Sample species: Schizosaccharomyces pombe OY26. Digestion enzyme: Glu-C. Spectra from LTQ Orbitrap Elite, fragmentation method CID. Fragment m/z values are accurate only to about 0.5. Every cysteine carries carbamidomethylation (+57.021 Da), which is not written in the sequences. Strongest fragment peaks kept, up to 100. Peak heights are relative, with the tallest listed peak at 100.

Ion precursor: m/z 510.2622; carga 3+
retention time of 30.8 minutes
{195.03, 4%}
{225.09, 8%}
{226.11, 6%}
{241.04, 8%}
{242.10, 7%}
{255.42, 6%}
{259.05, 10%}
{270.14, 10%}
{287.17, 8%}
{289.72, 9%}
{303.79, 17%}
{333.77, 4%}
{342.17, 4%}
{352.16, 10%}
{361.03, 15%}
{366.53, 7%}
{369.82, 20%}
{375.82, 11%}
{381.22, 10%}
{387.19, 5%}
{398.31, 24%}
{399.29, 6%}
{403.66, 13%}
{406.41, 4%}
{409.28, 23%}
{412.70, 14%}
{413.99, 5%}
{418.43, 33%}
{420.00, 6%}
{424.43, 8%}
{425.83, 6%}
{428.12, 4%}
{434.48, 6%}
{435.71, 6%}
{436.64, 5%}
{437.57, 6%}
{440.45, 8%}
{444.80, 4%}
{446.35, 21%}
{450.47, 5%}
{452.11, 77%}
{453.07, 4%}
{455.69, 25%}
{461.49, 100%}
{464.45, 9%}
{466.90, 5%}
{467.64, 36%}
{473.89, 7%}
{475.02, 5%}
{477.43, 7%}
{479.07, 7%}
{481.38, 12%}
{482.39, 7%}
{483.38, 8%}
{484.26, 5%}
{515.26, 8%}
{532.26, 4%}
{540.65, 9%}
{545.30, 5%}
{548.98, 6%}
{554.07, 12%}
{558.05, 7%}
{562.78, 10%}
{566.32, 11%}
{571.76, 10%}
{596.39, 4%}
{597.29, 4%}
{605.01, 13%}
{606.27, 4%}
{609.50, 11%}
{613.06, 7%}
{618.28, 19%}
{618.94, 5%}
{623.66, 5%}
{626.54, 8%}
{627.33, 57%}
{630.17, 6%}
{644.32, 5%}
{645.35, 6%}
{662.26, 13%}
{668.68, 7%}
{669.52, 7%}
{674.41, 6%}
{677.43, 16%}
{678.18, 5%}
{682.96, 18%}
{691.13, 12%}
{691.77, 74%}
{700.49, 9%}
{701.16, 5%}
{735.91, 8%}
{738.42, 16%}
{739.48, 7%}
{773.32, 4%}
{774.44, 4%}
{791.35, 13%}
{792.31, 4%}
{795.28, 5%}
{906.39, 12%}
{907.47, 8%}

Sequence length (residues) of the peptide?
12 residues.

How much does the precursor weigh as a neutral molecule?
Neutral mass: 1527.765 Da; formula: (m/z − 1.00728) × 3.

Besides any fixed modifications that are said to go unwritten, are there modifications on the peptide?
No modification to report.

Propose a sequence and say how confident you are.
RLKPQDERTQEE - 0.99

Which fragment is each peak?
- y5, 662.26
- y6, 791.35
- y7, 906.39
- y9++, 566.32
- b2, 270.14
- b3, 398.31
- b6, 738.42
- b6++, 369.82
- b9++, 562.78
- b9+++, 375.82
- b10++, 627.33
- b10+++, 418.43
- b11++, 691.77
- b11+++, 461.49
- y2-H2O, 259.05
- b3-NH3, 381.22
- b3 13C, 399.29
- b6 13C, 739.48
- y6 13C, 792.31
- y7 13C, 907.47

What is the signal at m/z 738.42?
m/z 738.42 = b6; the first 6 residues (RLKPQD), charge 1+.

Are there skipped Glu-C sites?
The missed-cleavage count is 2, with no cut after E7 and E11.

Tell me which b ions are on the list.
b2, b3, b6, b9, b10 and b11.